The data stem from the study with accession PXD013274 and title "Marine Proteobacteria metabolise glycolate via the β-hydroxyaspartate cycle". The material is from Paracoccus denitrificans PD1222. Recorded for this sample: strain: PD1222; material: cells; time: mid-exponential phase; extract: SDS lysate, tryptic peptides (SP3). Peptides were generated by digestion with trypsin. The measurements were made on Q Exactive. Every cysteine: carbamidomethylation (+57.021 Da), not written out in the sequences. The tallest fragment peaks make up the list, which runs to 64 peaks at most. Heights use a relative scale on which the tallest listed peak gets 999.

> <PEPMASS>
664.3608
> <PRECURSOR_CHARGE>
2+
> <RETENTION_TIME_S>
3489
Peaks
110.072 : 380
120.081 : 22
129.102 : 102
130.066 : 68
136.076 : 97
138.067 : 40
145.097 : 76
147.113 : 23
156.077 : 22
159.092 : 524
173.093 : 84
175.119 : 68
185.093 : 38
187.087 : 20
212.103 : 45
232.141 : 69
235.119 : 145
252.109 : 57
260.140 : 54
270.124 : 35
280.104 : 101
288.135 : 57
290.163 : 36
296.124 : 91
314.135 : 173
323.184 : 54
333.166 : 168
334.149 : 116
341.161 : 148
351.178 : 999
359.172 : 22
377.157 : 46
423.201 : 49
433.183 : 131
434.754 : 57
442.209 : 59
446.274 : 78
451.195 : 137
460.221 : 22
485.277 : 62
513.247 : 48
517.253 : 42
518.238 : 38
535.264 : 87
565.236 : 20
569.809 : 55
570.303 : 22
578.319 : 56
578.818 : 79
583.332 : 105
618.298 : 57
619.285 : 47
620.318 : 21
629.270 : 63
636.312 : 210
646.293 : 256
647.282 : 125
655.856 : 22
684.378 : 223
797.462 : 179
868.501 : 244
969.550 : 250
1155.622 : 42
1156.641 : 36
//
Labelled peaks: 110.072 imm(H), 145.097 a2, 159.092 imm(W), 173.093 b2, 175.119 y1, 232.141 y2, 260.140 internal-TW-CO, 270.124 internal-TW-H2O, 288.135 internal-TW, 341.161 b3-H2O, 359.172 b3, 434.754 y8 2+, 442.209 b4-H2O, 446.274 y4, 460.221 b4, 485.277 y9 2+, 513.247 b5-H2O, 569.809 y10-NH3 2+, 578.319 y10 2+, 578.818 y10 2+ isotope, 583.332 y5, 684.378 y6, 797.462 y7, 868.501 y8, 969.550 y9, 1155.622 y10
Sequence: ATWTALTHTIGR
Estimated confidence: almost certain
Mods: none; Calculated monoisotopic mass: 1326.7044 Da; Mass error: +2.0 ppm; Intensity explained: 45%; Bonds covered: 9 of 11; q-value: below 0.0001; Source protein: Ribosomal protein L11 methyltransferase (prmA, A1AZP0); Precursor neutral mass: 1326.707 Da